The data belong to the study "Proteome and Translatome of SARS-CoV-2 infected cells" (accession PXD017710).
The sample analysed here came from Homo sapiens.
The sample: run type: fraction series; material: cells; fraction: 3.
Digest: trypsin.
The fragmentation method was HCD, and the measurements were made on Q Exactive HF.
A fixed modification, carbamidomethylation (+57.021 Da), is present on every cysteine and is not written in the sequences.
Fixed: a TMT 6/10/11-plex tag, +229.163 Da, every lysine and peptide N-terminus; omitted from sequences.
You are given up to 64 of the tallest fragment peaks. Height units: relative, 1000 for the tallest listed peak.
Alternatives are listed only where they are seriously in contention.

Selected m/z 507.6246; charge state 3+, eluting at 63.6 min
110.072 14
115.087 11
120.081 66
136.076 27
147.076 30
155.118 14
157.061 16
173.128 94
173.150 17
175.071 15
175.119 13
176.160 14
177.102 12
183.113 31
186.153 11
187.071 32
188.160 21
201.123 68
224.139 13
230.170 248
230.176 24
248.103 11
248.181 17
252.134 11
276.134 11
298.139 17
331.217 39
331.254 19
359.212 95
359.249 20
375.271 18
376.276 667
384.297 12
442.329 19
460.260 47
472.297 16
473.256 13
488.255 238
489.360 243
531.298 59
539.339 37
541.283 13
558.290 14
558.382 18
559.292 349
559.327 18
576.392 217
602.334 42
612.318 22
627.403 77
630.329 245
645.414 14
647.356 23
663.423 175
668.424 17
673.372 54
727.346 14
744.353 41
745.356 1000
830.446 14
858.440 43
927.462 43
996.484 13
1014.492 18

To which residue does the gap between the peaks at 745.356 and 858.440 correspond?
For a gap of 113.084, the match is leucine or isoleucine (L/I), with residue mass 113.084.

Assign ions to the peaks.
376.28 y1, 489.36 y2, 576.39 y3, 663.42 y4, 359.21 b1, 488.26 b2, 559.29 b3, 630.33 b4, 745.36 b5, 858.44 b6, 359.25 y1-NH3, 558.38 y3-H2O, 645.41 y4-H2O, 541.28 b3-H2O, 612.32 b4-H2O, 727.35 b5-H2O, 927.46 b7-H2O, 1014.49 b8-H2O, 331.22 a1, 460.26 a2, 531.30 a3, 602.33 a4, 830.45 a6, 147.08 internal SS-CO, 157.06 internal SS-H2O, 173.13 internal LS-CO, 175.07 internal SS, 183.11 internal LS-H2O, 187.07 internal AD, 201.12 internal LS, 230.17 whole tag

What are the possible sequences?
EEAADLSSLK
Conf.: 0.99
Not ruled out: none

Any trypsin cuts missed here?
Zero.

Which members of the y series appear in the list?
y1, y2, y3 and y4.